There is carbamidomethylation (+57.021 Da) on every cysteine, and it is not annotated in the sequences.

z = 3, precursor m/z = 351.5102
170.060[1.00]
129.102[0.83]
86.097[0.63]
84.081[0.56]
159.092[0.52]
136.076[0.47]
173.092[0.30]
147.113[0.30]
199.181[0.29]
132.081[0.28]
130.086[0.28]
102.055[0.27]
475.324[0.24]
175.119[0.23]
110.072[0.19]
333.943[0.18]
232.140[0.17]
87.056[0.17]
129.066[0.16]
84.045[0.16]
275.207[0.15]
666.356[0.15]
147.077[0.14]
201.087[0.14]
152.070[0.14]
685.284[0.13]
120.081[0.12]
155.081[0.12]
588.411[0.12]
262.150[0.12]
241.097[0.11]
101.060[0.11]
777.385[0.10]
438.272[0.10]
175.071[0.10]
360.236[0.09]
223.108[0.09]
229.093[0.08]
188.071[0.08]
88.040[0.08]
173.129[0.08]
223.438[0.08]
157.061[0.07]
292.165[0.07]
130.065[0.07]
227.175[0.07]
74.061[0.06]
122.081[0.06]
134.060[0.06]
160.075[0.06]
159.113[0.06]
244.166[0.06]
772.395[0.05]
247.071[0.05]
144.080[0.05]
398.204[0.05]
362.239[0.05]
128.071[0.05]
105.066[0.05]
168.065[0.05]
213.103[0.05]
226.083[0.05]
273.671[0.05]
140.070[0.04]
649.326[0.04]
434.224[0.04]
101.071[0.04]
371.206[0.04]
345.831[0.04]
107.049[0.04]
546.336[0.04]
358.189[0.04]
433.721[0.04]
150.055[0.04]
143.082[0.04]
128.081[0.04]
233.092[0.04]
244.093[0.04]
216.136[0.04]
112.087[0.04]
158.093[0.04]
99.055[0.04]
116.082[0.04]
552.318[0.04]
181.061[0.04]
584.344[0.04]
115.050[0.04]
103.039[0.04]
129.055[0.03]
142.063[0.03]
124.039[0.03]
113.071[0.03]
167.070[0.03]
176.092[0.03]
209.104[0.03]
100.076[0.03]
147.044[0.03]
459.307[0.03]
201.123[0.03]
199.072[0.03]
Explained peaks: y1 +K 147.113; y1 2+ 74.061; y2 +K 275.207; y3 +Y 438.272; y4 +N 552.318; y5 +N 666.356; y6 2+ +E 398.204; y7 2+ +A 433.721; y1-H2O 129.102; y1-NH3 130.086; y5-NH3 649.326; y6-H2O 777.385; precursor-NH3 3+ 345.831; immonium E-H2O 84.045; immonium K-NH3 84.081; immonium N 87.056; immonium E 102.055; immonium Y 136.076; immonium W 159.092; y7 2+ isotope 434.224
Leading candidate: WAENNYKK
P(correct): 99%
Mods: none | Formula: C48H69N13O14 | Calculated monoisotopic mass: 1051.5087 Da | Precursor error: +0.1 ppm | Matched intensity: 36% | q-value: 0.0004 | Source protein: Small ribosomal subunit protein uS12A (RPS23A, P0CX29) | Location: 24-31 | Organism: Saccharomyces cerevisiae | Measured neutral mass: 1051.509 Da | Residues the ladder does not order: none

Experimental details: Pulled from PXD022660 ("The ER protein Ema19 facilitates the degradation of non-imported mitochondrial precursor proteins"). The study's record names Chlamydomonas reinhardtii and Saccharomyces cerevisiae. Sample conditions: material: cell lysate; medium: full medium with 2% glucose; extract: GFP-Trap co-immunoprecipitation, on-bead tryptic digest. enzyme=trypsin. Source instrument: Q Exactive HF. These are deconvoluted peaks, so an ion of higher charge, the precursor included, can appear at its 1+ m/z.